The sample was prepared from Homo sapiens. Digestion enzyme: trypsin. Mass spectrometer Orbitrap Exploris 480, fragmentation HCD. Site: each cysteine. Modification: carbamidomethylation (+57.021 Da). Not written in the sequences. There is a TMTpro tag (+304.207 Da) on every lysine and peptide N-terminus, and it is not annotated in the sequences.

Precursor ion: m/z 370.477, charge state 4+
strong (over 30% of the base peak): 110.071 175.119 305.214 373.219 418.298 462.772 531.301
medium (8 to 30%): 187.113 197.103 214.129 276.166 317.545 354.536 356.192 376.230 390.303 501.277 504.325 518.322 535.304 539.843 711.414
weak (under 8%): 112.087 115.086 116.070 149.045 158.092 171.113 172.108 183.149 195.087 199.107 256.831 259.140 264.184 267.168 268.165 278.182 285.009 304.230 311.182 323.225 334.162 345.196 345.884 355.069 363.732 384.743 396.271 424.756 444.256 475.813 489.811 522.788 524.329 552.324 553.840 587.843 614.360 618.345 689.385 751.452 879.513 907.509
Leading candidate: LHGRPLGAPTR (prob. 99%)
PTMs: only the fixed ones | Formula: C59[13C]7H112N20[15N]2O16 | Matched intensity: 81% | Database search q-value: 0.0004 | Protein: Laminin subunit alpha-5 (LAMA5, O15230) | Protein positions: 3496-3506 | Organism: Homo sapiens | Observed mass: 1477.879 Da
Fragment ions: 110.07 immonium H; 112.09 immonium R-NH3; 158.09 y1-NH3; 171.11 internal LG; 175.12 y1; 187.11 y3²⁺; 195.09 internal HG; 199.11 internal PT; 214.13 internal GR; 256.83 b4³⁺; 259.14 y2-NH3; 268.17 internal PLG; 276.17 y2; 278.18 b2²⁺; 305.21 cleaved tag; 311.18 internal GRP; 345.88 b7³⁺; 354.54 y10³⁺; 356.19 y3-NH3; 373.22 y3; 376.23 b4-NH3²⁺; 384.74 b4²⁺; 390.30 a1; 418.30 b1; 424.76 b5-NH3²⁺; 444.26 y4; 462.77 y9²⁺; 489.81 b6²⁺; 501.28 y5; 518.32 b7²⁺; 522.79 y10-NH3²⁺; 531.30 y10²⁺; 553.84 b8²⁺; 614.36 y6; 711.41 y7; 751.45 b4-NH3; 907.51 y9-NH3